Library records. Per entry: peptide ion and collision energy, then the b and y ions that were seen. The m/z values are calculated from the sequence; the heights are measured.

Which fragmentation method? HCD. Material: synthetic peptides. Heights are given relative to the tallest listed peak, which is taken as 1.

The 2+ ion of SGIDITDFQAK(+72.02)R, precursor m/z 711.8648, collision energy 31
• <p m="145.061" h="0.12"/> (b2)
• <p m="175.119" h="0.66"/> (y1)
• <p m="258.145" h="0.18"/> (b3)
• <p m="373.172" h="0.93"/> (b4)
• <p m="375.235" h="0.05"/> (y2)
• <p m="446.272" h="0.11"/> (y3)
• <p m="469.241" h="0.10"/> (y7²⁺)
• <p m="486.256" h="0.18"/> (b5)
• <p m="574.331" h="0.12"/> (y4)
• <p m="587.304" h="0.02"/> (b6)
• <p m="721.399" h="0.31"/> (y5)
• <p m="836.426" h="0.19"/> (y6)
• <p m="937.474" h="1.00"/> (y7)
• <p m="1050.558" h="0.32"/> (y8)
• <p m="1165.585" h="0.47"/> (y9)

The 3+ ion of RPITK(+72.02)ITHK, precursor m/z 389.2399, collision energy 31
• <p m="127.584" h="0.01"/> (b2²⁺)
• <p m="142.589" h="0.01"/> (y2²⁺)
• <p m="147.113" h="0.94"/> (y1)
• <p m="193.113" h="0.09"/> (y3²⁺)
• <p m="234.650" h="0.01"/> (b4²⁺)
• <p m="249.655" h="0.22"/> (y4²⁺)
• <p m="254.161" h="0.62"/> (b2)
• <p m="284.172" h="0.56"/> (y2)
• <p m="334.708" h="0.16"/> (b5²⁺)
• <p m="349.713" h="0.15"/> (y5²⁺)
• <p m="367.245" h="0.78"/> (b3)
• <p m="385.219" h="0.94"/> (y3)
• <p m="400.237" h="0.12"/> (y6²⁺)
• <p m="441.774" h="0.03"/> (b7²⁺)
• <p m="468.293" h="0.49"/> (b4)
• <p m="498.303" h="1.00"/> (y4)
• <p m="505.306" h="0.03"/> (y8²⁺)
• <p m="510.303" h="0.07"/> (b8²⁺)
• <p m="668.409" h="0.43"/> (b5)
• <p m="698.420" h="0.37"/> (y5)
• <p m="781.493" h="0.06"/> (b6)
• <p m="799.467" h="0.14"/> (y6)
• <p m="882.541" h="0.08"/> (b7)
• <p m="912.551" h="0.01"/> (y7)
• <p m="1009.604" h="0.03"/> (y8)

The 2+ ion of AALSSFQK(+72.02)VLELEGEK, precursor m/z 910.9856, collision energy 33
• <p m="143.081" h="0.28"/> (b2)
• <p m="147.113" h="0.21"/> (y1)
• <p m="256.166" h="0.28"/> (b3)
• <p m="276.155" h="0.07"/> (y2)
• <p m="333.177" h="0.48"/> (y3)
• <p m="343.198" h="0.17"/> (b4)
• <p m="430.230" h="0.04"/> (b5)
• <p m="462.219" h="0.32"/> (y4)
• <p m="575.304" h="0.56"/> (y5)
• <p m="577.298" h="0.05"/> (b6)
• <p m="622.840" h="0.02"/> (y10²⁺)
• <p m="696.374" h="0.03"/> (y11²⁺)
• <p m="704.346" h="0.56"/> (y6)
• <p m="705.357" h="0.23"/> (b7)
• <p m="817.430" h="1.00"/> (y7)
• <p m="905.473" h="0.10"/> (b8)
• <p m="916.499" h="0.77"/> (y8)
• <p m="1004.541" h="0.04"/> (b9)
• <p m="1116.615" h="0.69"/> (y9)
• <p m="1117.625" h="0.42"/> (b10)
• <p m="1244.673" h="0.39"/> (y10)
• <p m="1246.668" h="0.07"/> (b11)
• <p m="1391.742" h="0.32"/> (y11)
• <p m="1478.774" h="0.28"/> (y12)
• <p m="1565.806" h="0.30"/> (y13)
• <p m="1678.890" h="0.02"/> (y14)

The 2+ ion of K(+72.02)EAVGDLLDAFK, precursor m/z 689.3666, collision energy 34
• <p m="147.113" h="0.12"/> (y1)
• <p m="294.181" h="0.18"/> (y2)
• <p m="330.166" h="0.62"/> (b2)
• <p m="365.218" h="0.27"/> (y3)
• <p m="401.203" h="1.00"/> (b3)
• <p m="411.224" h="0.02"/> (y7²⁺)
• <p m="480.245" h="0.30"/> (y4)
• <p m="500.271" h="0.06"/> (b4)
• <p m="557.293" h="0.03"/> (b5)
• <p m="593.329" h="0.17"/> (y5)
• <p m="672.320" h="0.03"/> (b6)
• <p m="706.413" h="0.24"/> (y6)
• <p m="785.404" h="0.03"/> (b7)
• <p m="821.440" h="0.10"/> (y7)
• <p m="878.462" h="0.79"/> (y8)
• <p m="977.530" h="0.37"/> (y9)
• <p m="1013.515" h="0.02"/> (b9)
• <p m="1048.567" h="0.80"/> (y10)
• <p m="1177.610" h="0.23"/> (y11)

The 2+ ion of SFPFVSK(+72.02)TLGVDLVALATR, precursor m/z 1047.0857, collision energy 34
• <p m="175.119" h="0.26"/> (y1)
• <p m="235.108" h="0.13"/> (b2)
• <p m="276.167" h="0.10"/> (y2)
• <p m="332.160" h="0.21"/> (b3)
• <p m="347.204" h="0.17"/> (y3)
• <p m="460.288" h="0.11"/> (y4)
• <p m="479.229" h="0.07"/> (b4)
• <p m="531.325" h="0.28"/> (y5)
• <p m="630.393" h="0.09"/> (y6)
• <p m="743.477" h="0.70"/> (y7)
• <p m="858.504" h="0.28"/> (y8)
• <p m="957.573" h="0.12"/> (y9)
• <p m="1014.594" h="1.00"/> (y10)
• <p m="1127.678" h="0.62"/> (y11)
• <p m="1228.726" h="0.77"/> (y12)
• <p m="1428.842" h="0.31"/> (y13)
• <p m="1515.874" h="0.95"/> (y14)
• <p m="1614.943" h="0.27"/> (y15)
• <p m="1762.011" h="0.06"/> (y16)

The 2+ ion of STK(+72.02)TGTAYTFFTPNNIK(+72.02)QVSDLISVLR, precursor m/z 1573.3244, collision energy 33
• <p m="175.119" h="0.42"/> (y1)
• <p m="288.203" h="0.19"/> (y2)
• <p m="387.271" h="0.11"/> (y3)
• <p m="389.203" h="0.19"/> (b3)
• <p m="474.303" h="0.73"/> (y4)
• <p m="547.272" h="0.11"/> (b5)
• <p m="587.388" h="0.23"/> (y5)
• <p m="700.472" h="0.95"/> (y6)
• <p m="719.357" h="0.10"/> (b7)
• <p m="815.499" h="0.22"/> (y7)
• <p m="902.531" h="0.76"/> (y8)
• <p m="1001.599" h="0.34"/> (y9)
• <p m="1129.658" h="0.41"/> (y10)
• <p m="1329.774" h="0.62"/> (y11)
• <p m="1442.858" h="0.24"/> (y12)
• <p m="1556.901" h="0.13"/> (y13)
• <p m="1767.996" h="1.00"/> (y15)
• <p m="1869.044" h="0.40"/> (y16)

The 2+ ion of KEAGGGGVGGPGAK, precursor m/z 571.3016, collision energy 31
• <p m="147.113" h="0.99"/> (y1)
• <p m="218.150" h="0.24"/> (y2)
• <p m="258.145" h="0.80"/> (b2)
• <p m="275.171" h="1.00"/> (y3)
• <p m="329.182" h="0.14"/> (b3)
• <p m="386.203" h="0.66"/> (b4)
• <p m="434.220" h="0.03"/> (b11²⁺)
• <p m="443.225" h="0.44"/> (b5)
• <p m="498.249" h="0.29"/> (b13²⁺)
• <p m="500.246" h="0.43"/> (b6)
• <p m="585.336" h="0.11"/> (y7)
• <p m="642.357" h="0.04"/> (y8)
• <p m="699.378" h="0.23"/> (y9)
• <p m="713.358" h="0.13"/> (b9)
• <p m="1013.501" h="0.12"/> (y13)

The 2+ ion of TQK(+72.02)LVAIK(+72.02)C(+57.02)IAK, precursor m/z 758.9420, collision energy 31
• <p m="147.113" h="0.85"/> (y1)
• <p m="218.150" h="0.52"/> (y2)
• <p m="230.114" h="0.73"/> (b2)
• <p m="331.234" h="0.04"/> (y3)
• <p m="357.213" h="0.02"/> (b6²⁺)
• <p m="430.230" h="1.00"/> (b3)
• <p m="543.314" h="0.21"/> (b4)
• <p m="642.382" h="0.05"/> (b5)
• <p m="713.419" h="0.06"/> (b6)
• <p m="826.503" h="0.02"/> (b7)
• <p m="1026.619" h="0.01"/> (b8)

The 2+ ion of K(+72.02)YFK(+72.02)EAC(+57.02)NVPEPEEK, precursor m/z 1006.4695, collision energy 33
• <p m="147.113" h="0.06"/> (y1)
• <p m="276.155" h="0.17"/> (y2)
• <p m="364.187" h="0.29"/> (b2)
• <p m="502.251" h="0.97"/> (y4)
• <p m="511.255" h="0.41"/> (b3)
• <p m="711.371" h="0.07"/> (b4)
• <p m="728.346" h="1.00"/> (y6)
• <p m="827.415" h="0.11"/> (y7)
• <p m="911.451" h="0.05"/> (b6)
• <p m="941.457" h="0.07"/> (y8)